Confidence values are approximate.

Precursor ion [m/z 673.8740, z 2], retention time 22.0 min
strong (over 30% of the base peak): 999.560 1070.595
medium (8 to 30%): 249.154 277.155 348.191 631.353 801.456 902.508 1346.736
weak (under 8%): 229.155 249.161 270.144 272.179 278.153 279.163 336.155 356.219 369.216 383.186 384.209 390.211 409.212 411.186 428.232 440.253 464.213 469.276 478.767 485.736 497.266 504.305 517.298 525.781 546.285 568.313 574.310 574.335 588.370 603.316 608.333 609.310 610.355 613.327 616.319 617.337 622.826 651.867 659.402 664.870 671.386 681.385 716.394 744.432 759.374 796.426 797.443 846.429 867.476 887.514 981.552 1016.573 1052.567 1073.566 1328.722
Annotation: 390.211 [y3 +WGK] | 574.335 [y5 +AL] | 631.353 [y6 +G] | 744.432 [y7 +I] | 801.456 [y8 +G] | 902.508 [y9 +T] | 999.560 [y10 +P] | 1070.595 [y11 +A] | 617.337 [y12++ +Y] | 277.155 [b2 +LY] | 348.191 [b3 +A] | 546.285 [b5 +PT] | 603.316 [b6 +G] | 716.394 [b7 +I] | 981.552 [y10-H2O] | 608.333 [y12-H2O++] | 249.161 [a2] | 664.870 [precursor-H2O++] | 1346.736 [precursor] | 270.144 [internal APT] | 497.266 [internal PTGIGA]
Candidate peptides:
  LYAPTGIGALWGK (high, 99%)
Molecular formula: C65H99N15O16
Theoretical neutral mass: 1345.7394 Da
Precursor error: -4.4 ppm
Explained intensity: 75%
Bond coverage: 9 of 12
Species: Akkermansia muciniphila
Precursor neutral mass: 1345.733 Da
Order not shown by the fragments: A9-L10, W11-K13

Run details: In terms of species, the sample is from Akkermansia muciniphila ATCC BAA-835. Experimental condition: strain: ATCC BAA-835; treatment: monoculture; medium: BHI base medium; material: cell pellet; time: 24 h. Enzymatic digestion was performed using trypsin. The instrument in this experiment was timsTOF Pro.